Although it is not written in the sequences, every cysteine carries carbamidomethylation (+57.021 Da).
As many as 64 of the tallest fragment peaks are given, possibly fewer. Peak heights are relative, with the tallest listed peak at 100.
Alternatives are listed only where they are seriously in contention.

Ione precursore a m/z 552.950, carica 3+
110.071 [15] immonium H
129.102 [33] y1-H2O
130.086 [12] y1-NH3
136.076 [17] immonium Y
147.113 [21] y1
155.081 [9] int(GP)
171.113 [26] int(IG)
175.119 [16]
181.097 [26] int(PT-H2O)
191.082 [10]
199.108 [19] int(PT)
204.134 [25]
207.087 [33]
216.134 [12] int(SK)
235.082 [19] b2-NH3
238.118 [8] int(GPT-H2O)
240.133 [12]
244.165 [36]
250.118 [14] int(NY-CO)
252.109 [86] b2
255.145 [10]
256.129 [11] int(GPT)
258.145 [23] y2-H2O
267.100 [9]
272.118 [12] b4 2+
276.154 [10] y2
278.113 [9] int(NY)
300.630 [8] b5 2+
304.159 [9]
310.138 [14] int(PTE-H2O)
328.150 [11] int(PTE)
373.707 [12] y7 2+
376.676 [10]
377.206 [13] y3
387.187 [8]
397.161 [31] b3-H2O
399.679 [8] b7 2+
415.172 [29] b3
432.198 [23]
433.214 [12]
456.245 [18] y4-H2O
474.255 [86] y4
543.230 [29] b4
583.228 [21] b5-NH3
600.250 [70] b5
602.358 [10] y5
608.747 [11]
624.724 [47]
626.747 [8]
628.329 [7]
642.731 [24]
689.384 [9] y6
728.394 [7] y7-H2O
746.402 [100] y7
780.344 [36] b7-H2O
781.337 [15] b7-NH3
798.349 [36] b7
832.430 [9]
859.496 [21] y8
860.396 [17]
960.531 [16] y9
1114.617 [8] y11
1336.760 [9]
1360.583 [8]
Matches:
1. HNYQGPTIGSKPTEK: secure, 99%
Mods: none
Molecular formula: C72H113N21O24
Theoretical neutral mass: 1655.8267 Da
Cleavages seen: 13 of 14
Residues whose order the peaks leave open: H1-N2

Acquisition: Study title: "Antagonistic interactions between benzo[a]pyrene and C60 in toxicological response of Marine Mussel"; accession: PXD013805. The biological material was derived from Mytilus galloprovincialis. Marine mussels were exposed for 3 days to benzo[a]pyrene, fullerene (nC60) or mixtures of benzo[a]pyrene with 1 mg/L nC60, against a DMSO vehicle control, to study the interaction of the two contaminants. Label-free shotgun proteomics of digestive gland tissue (3 pooled mussels per replicate) was used alongside DNA damage biomarkers and chemical uptake measurements. Conditions of this sample: material: digestive gland. The protease here was trypsin. Acquired on LTQ Orbitrap Velos.